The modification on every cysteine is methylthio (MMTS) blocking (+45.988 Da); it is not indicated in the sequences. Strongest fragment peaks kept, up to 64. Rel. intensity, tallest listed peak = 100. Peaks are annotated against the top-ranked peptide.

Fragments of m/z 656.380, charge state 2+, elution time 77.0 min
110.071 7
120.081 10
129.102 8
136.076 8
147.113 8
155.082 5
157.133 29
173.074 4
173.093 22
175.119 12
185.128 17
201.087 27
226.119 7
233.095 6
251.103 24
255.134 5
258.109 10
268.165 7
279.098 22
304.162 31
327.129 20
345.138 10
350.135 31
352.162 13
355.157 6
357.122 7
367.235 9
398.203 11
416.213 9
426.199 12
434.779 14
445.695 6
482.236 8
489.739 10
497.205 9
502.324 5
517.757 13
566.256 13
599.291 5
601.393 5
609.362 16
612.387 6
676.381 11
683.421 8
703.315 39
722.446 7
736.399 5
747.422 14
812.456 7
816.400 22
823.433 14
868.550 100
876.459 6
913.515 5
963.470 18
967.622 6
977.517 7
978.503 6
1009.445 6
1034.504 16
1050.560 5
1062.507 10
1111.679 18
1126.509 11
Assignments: 147.113 -> y1 +K | 502.324 -> y4 +IEI | 601.393 -> y5 +V | 868.550 -> y8 +PAV | 434.779 -> y8²⁺ | 967.622 -> y9 +V | 1111.679 -> y11 +GS | 201.087 -> b2 +AE | 258.109 -> b3 +G | 345.138 -> b4 +S | 129.102 -> y1-H2O | 327.129 -> b4-H2O | 426.199 -> b5-H2O | 173.093 -> a2 | 268.165 -> internal-VPA | 367.235 -> internal-VPAV | 609.362 -> internal-PAVVIE
Ranked matches:
1) AEGSVPAVVIEIK, probability 99%
Calculated monoisotopic mass: 1310.7446 Da | Neutral mass: 1310.745 Da

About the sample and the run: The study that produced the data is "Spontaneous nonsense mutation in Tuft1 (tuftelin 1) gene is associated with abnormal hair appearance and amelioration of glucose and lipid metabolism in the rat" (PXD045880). Sample: Rattus norvegicus. Conditions of this sample: strain: BXH6 recombinant inbred; material: liver; genotype: wild type. Proteins were proteolysed with trypsin. The measurements used Orbitrap Exploris 480 as the mass spectrometer and HCD for fragmentation.